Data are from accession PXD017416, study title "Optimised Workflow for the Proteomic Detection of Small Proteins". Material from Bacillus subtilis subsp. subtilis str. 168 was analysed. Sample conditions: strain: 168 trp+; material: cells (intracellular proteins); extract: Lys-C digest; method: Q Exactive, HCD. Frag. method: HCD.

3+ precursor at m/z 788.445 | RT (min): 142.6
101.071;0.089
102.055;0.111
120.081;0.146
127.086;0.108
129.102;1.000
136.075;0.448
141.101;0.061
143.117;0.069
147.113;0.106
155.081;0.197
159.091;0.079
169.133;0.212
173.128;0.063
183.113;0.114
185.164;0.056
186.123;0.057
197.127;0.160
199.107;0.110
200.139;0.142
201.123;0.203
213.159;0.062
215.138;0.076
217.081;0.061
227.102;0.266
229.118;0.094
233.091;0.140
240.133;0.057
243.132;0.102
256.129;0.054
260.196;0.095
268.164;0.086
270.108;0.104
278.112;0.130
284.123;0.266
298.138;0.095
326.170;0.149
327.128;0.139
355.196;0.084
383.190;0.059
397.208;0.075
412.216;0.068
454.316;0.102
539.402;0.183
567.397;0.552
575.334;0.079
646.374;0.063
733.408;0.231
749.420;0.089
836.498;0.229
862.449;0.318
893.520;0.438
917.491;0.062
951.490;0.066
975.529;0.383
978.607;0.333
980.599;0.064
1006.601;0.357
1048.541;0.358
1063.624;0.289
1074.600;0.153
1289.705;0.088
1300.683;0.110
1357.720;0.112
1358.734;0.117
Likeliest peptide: RIALLPGDGIGPEVLESATDVLK, 0.99
Backbone bonds with an ion: 14 of 22
From protein: 3-isopropylmalate dehydrogenase (leuB, P05645)
Neutral mass: 2362.313 Da
Order not shown by the fragments: R1-L4, P6-D8, P12-E13, T19-V21
Ion assignments: 147.113 -> y1; 260.196 -> y2; 575.334 -> y5; 646.374 -> y6; 733.408 -> y7; 862.449 -> y8; 975.529 -> y9; 1074.600 -> y10; 1300.683 -> y12; 1357.720 -> y13; 454.316 -> b4; 567.397 -> b5; 836.498 -> b8; 893.520 -> b9; 1006.601 -> b10; 1063.624 -> b11; 1289.705 -> b13; 129.102 -> y1-18; 127.086 -> b2-17^2+; 539.402 -> a5; 978.607 -> a10; 268.164 -> int LPG; 270.108 -> int PGD; 284.123 -> int GPE; 326.170 -> int PEV; 327.128 -> int PGDG; 383.190 -> int LPGD; 397.208 -> int IGPE; 102.055 -> immonium E; 1358.734 -> y13 isotope